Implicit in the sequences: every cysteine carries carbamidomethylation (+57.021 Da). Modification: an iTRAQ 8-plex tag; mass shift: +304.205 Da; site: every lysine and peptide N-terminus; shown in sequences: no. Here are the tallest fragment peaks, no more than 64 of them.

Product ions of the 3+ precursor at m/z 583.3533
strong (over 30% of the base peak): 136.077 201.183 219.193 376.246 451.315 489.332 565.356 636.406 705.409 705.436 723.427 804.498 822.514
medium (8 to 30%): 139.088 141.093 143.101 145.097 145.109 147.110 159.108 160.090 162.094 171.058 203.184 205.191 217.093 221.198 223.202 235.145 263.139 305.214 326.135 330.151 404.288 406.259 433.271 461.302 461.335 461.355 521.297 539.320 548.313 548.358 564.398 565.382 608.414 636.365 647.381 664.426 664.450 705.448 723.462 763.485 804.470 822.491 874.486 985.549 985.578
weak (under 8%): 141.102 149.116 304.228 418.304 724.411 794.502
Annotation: 136.077 [imm Y]; 263.139 [VY internal]; 376.246 [b1]; 451.315 [y1]; 461.335 [a2]; 489.332 [b2]; 548.313 [y7-NH3^2]; 565.356 [y2]; 608.414 [a3]; 636.406 [b3]; 664.426 [y3]; 705.436 [b4-H2O]; 723.427 [b4]; 763.485 [y4]; 794.502 [a5]; 804.498 [b5-H2O]; 822.514 [b5]; 985.578 [b6]
Match: AIFSVYVVNK
Posterior probability: 99%
Lower-ranked matches: none in contention
PTMs: only the fixed ones | Elemental formula: C69[13C]14H134N18[15N]2O20 | Precursor mass error: -6.5 ppm | Bond coverage: 9 of 9 | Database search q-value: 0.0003 | Species: Mus musculus | Order taken from the database: none

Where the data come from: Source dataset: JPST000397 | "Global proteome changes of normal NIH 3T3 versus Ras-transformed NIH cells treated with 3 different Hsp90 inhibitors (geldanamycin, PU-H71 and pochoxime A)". Species sampled: Mus musculus. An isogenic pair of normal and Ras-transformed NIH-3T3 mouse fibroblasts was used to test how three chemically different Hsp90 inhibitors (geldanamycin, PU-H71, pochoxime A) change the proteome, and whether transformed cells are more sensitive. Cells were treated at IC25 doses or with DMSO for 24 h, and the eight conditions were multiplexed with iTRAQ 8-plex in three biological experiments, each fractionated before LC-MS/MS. Sample conditions: material: cultured fibroblast cells; time: 24 h treatment; medium: DMEM with 10% fetal bovine serum; mixed in run: normal NIH-3T3 and Ras-transformed NIH-3T3 cells treated with vehicle (DMSO), geldanamycin, PU-H71 or pochoxime A. Digest: trypsin. Measured on TripleTOF 5600.